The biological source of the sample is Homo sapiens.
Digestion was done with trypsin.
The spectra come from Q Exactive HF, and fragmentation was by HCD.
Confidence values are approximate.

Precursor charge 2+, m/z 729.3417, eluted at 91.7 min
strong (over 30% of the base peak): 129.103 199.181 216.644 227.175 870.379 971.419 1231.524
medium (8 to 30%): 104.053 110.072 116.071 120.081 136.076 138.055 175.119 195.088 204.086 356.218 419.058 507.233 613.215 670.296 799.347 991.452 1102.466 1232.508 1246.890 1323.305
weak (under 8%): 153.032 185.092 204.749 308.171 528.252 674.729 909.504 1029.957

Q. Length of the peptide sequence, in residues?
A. 12 residues in total.

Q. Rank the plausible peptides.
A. LIEMTAEYAC[Carbamidomethyl]TR
Confidence: 99%

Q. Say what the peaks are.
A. 104.05 (imm M) | 136.08 (imm Y) | 175.12 (y1) | 199.18 (a2) | 227.18 (b2) | 356.22 (b3) | 507.23 (y4) | 670.30 (y5) | 799.35 (y6) | 870.38 (y7) | 971.42 (y8) | 1102.47 (y9) | 1231.52 (y10)

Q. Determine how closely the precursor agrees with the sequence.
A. The theoretical value, m/z 729.3418, yields a relative error of -0.1 ppm.

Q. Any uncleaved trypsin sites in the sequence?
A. None present.

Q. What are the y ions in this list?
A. y1, y4, y5, y6, y7, y8, y9 and y10.